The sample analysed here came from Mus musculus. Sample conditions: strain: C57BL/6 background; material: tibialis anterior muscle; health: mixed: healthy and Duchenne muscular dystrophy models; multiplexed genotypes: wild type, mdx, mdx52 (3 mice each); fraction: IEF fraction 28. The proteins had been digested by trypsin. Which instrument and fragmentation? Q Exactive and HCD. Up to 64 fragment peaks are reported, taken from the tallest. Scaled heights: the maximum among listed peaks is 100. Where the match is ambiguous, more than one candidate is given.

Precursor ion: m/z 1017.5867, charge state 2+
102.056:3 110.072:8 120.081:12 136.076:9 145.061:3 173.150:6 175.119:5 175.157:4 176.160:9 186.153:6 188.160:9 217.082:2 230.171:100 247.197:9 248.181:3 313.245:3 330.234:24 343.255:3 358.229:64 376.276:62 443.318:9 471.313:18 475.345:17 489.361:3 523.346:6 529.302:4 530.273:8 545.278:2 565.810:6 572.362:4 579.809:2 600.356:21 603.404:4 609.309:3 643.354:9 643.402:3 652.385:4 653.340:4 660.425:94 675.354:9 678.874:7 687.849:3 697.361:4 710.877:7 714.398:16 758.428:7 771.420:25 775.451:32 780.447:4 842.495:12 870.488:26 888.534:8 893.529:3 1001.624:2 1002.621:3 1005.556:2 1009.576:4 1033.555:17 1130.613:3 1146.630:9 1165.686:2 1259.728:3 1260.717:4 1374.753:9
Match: (tmt)-QIENGVYLIN(deam)GQVK(tmt)
Probability correct: 99%
PTMs: a TMT 6/10/11-plex tag on the N-terminus, deamidation on N10 and a TMT 6/10/11-plex tag on K14; Calculated monoisotopic mass: 2033.1563 Da; Precursor error: +1.3 ppm; Explained intensity: 76%; Cleavages seen: 13 of 13; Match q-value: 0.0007; Taxon: Mus musculus; Measured neutral mass: 2033.159 Da
Ions assigned: whole tag = 230.17, y4+ = 660.43, b1+ = 358.23, y1+ = 376.28, y5+ = 775.45, b6+ = 870.49, b5+ = 771.42, a1+ = 330.23, b3+ = 600.36, b2+ = 471.31, y2+ = 475.35, b7+ = 1033.56, b4+ = 714.40, a6+ = 842.50, a2+ = 443.32, imm. Y = 136.08, b10+ = 1374.75, b8+ = 1146.63, y6+ = 888.53, y5-NH3+ = 758.43, y3+ = 603.40, a3+ = 572.36, imm. E = 102.06, y4-NH3+ = 643.40, b9+ = 1259.73, y7+ = 1001.62, a7+ = 1005.56